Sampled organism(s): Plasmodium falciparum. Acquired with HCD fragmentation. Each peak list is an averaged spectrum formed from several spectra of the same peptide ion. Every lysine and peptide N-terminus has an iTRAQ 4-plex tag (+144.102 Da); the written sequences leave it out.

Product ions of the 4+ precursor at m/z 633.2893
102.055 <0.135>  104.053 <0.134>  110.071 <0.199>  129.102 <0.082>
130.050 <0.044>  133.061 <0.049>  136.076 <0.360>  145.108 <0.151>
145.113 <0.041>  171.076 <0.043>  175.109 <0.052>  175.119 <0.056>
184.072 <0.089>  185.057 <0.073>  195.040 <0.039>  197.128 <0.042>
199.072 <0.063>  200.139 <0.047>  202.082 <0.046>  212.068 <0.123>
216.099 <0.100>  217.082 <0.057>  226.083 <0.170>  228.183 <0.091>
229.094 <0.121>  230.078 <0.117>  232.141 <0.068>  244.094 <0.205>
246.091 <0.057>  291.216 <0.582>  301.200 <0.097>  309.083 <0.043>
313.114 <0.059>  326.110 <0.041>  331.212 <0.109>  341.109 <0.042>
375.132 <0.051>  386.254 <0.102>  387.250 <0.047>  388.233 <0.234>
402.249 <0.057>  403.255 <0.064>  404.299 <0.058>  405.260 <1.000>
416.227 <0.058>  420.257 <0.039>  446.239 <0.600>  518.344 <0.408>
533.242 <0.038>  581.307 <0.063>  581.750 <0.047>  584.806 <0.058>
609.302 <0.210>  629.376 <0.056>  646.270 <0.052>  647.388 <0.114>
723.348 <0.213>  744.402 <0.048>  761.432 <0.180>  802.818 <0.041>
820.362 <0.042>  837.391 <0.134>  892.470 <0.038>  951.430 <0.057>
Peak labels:
y2 405.260
b3 446.239
y1 291.216
y3 518.344
immonium Y 136.076
y2-NH3 388.233
b5 723.348
b4 609.302
internal NE 244.094
y5 761.432
internal NE-H2O 226.083
intact tag 145.108
immonium E 102.055
b6 837.391
immonium M 104.053
internal NN 229.094
internal ND 230.078
y4 647.388
b2 331.212
internal NE-CO 216.099
b1 232.141
a4 581.307
internal DT-H2O 199.072
internal DT 217.082
b7 951.430
internal MN 246.091
y4-H2O 629.376
internal MNE 375.132
y5-NH3 744.402
y2-H2O 387.250
internal ND-CO 202.082
b6-NH3 820.362
y6 892.470
Suggested sequence: SVDYNNNNNENDTMNEINK, 99%
Monoisotopic mass: 2529.1281 Da
Share of listed intensity explained: 75%
Backbone bonds with an ion: 13 of 18
Protein match: Methionine aminopeptidase 1b (METAP1b, Q8IJP2)
Location: 49-67
Order taken from the database: N8-T13